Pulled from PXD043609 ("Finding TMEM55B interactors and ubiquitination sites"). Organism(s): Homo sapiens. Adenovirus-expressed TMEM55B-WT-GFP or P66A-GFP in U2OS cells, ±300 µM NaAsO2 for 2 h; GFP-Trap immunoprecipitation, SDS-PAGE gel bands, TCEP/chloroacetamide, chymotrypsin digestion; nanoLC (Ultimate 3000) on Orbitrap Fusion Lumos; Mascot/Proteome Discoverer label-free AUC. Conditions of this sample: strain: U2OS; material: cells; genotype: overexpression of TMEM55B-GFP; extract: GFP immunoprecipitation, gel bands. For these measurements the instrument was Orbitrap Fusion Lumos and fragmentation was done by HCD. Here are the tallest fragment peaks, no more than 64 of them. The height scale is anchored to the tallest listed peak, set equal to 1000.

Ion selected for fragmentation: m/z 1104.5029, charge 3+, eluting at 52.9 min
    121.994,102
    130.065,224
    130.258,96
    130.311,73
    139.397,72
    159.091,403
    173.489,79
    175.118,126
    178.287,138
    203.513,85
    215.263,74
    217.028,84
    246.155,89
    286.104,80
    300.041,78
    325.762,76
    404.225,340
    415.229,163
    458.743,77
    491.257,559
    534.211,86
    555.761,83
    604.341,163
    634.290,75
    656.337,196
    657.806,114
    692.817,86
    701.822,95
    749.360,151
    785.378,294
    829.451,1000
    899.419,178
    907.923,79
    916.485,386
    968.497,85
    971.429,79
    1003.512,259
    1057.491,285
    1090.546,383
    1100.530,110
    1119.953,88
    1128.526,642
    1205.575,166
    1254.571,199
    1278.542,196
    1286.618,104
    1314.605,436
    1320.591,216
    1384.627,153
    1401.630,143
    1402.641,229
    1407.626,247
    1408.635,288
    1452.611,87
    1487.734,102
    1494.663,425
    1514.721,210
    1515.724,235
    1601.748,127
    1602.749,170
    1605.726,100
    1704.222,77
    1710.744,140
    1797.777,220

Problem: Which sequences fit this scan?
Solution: RQEELENGTAWSLSSESSDDSSSPQLSGTAR
Estimated confidence: 99%

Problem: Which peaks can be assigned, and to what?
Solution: 175.118 is y1, 246.155 is y2, 404.225 is y4, 491.257 is y5, 604.341 is y6, 829.451 is y8, 415.229 is y8(2+), 916.485 is y9, 458.743 is y9(2+), 1003.512 is y10, 1090.546 is y11, 1205.575 is y12, 1320.591 is y13, 1407.626 is y14, 1494.663 is y15, 1710.744 is y17, 1797.777 is y18, 656.337 is b5, 785.378 is b6, 899.419 is b7, 1057.491 is b9, 1128.526 is b10, 1314.605 is b11, 657.806 is b11(2+), 1401.630 is b12, 1514.721 is b13, 1601.748 is b14, 555.761 is b10-18(2+), 692.817 is b12-17(2+), 1100.530 is a10, 1286.618 is a11, 159.091 is imm. W, 1402.641 is b12+i, 1408.635 is y14+i, 1515.724 is b13+i, 1602.749 is b14+i